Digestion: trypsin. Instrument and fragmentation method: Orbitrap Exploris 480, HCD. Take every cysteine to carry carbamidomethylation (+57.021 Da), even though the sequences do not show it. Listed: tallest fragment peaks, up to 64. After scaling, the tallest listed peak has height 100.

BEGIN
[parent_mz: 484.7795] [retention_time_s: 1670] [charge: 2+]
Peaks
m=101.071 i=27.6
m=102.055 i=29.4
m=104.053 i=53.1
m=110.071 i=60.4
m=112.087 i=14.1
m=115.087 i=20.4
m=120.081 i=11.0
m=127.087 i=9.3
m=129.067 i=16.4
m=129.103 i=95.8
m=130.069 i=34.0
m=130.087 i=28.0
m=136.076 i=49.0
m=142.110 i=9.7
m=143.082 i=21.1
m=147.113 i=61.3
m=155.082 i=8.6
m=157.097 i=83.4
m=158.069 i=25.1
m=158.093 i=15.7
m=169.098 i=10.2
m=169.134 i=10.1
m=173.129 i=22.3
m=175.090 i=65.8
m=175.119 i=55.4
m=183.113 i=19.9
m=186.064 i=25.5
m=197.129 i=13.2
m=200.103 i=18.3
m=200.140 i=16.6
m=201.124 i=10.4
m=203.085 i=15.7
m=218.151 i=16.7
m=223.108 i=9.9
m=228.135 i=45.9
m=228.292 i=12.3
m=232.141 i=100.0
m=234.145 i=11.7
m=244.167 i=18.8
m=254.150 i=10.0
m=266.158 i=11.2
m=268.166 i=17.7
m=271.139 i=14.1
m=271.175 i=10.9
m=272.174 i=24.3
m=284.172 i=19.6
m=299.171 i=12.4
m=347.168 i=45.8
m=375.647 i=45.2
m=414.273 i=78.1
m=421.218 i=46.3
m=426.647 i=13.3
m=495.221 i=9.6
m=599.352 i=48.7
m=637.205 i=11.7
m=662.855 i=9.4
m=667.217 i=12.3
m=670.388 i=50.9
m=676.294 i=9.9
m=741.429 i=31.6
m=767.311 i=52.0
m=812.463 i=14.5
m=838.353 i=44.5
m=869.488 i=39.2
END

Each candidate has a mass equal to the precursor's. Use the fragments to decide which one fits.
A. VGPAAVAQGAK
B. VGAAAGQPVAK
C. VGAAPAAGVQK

Chosen: B (VGAAAGQPVAK).

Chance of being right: 0.99
Peak labels: 147.113 [y1] | 218.151 [y2] | 414.273 [y4] | 599.352 [y6] | 670.388 [y7] | 741.429 [y8] | 812.463 [y9] | 869.488 [y10] | 157.097 [b2] | 228.135 [b3] | 299.171 [b4] | 130.087 [y1-NH3] | 201.124 [y2-NH3] | 129.103 [a2] | 200.140 [a3] | 271.175 [a4] | 200.103 [internal GAA] | 268.166 [internal PVA] | 271.139 [internal GAAA] | 101.071 [Imm-Q]